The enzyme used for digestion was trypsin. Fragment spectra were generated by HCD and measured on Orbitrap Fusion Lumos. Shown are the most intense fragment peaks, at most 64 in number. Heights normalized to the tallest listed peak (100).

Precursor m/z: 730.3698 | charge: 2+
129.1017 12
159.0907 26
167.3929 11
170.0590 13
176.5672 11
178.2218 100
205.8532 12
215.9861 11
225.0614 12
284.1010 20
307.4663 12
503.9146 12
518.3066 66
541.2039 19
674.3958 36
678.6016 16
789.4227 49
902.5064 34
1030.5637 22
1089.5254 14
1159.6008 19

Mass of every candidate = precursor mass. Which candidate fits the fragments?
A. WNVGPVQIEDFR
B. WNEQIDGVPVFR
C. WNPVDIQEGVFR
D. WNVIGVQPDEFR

WNEQIDGVPVFR, option B. Ion types: b and y; matched: 1 for A, 6 for B, 1 for C and 1 for D.

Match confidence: high
Peak labels: 159.0907 (immonium W), 284.1010 (b2-NH3), 518.3066 (y4), 541.2039 (b4-NH3), 674.3958 (y6), 789.4227 (y7), 902.5064 (y8), 1030.5637 (y9), 1159.6008 (y10)